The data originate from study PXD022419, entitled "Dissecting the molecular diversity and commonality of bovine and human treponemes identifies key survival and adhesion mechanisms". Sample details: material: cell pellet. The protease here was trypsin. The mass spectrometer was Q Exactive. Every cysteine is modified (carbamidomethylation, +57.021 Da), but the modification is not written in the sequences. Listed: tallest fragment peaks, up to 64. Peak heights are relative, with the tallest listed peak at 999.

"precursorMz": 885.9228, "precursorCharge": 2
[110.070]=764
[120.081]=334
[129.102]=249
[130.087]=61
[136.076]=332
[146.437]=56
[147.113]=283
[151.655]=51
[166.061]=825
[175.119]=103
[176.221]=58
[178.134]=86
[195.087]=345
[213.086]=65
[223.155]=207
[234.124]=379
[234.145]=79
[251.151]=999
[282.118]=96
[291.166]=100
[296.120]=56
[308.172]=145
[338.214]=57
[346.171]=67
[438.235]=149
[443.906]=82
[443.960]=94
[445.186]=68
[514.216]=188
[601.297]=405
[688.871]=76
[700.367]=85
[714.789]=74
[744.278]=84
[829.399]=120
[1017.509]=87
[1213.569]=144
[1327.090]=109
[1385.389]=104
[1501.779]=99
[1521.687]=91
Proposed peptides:
1. IHGSYPDTAEVYFGSK	99%
Modified residues: none | Chemical formula: C81H115N19O26 | Cleavages seen: 9 of 15 | Source protein: Methyl-accepting transducer domain-containing protein (HMPREF9195_00232, A0AA87NN29) | Protein positions: 118-133 | Neutral mass: 1769.831 Da
Fragment matches:
- 147.113: y1
- 234.145: y2
- 291.166: y3
- 438.235: y4
- 601.297: y5
- 700.367: y6
- 1213.569: y11
- 251.151: b2
- 308.172: b3
- 129.102: y1-18
- 130.087: y1-17
- 223.155: a2
- 195.087: HG internal
- 213.086: PD internal
- 282.118: HGS internal
- 445.186: HGSY internal
- 514.216: PDTAE internal
- 110.070: imm. H
- 120.081: imm. F
- 136.076: imm. Y